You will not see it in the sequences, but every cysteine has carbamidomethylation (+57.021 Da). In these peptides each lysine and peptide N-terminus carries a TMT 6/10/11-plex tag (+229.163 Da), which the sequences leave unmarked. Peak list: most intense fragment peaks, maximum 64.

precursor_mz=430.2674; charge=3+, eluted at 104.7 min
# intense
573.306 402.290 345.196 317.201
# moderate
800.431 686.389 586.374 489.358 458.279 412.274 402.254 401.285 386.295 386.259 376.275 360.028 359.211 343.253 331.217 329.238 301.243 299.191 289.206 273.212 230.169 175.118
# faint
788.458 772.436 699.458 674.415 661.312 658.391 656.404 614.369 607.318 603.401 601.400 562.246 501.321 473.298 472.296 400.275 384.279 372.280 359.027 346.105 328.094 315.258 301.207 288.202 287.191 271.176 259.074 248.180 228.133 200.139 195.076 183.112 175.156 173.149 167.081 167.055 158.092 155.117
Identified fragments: y1 +K at 376.275, y2 +L at 489.358, y3 +N at 603.401, b1 +D at 345.196, b2 +I at 458.279, b3 +D at 573.306, b4 +L at 686.389, b5 +N at 800.431, y3-17 at 586.374, y4-17 at 699.458, a1 at 317.201, a4 at 658.391, a5 at 772.436, internal-LN-28 at 200.139, internal-LN at 228.133, intact tag at 230.169
Plausible peptides:
1. DIDLNLK [outside chance, 30%]
2. DLDINLK [outside chance, 30%]
3. DLDLNLK [outside chance, 30%]
Mass alone cannot separate the I and L versions.
Measured neutral mass: 1287.780 Da

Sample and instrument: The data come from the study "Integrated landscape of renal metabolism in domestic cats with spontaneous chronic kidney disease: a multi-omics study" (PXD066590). Derived from Felis catus. Experimental condition: material: kidney cortex. Protease used: trypsin. The mass spectrometer was Orbitrap Fusion Lumos.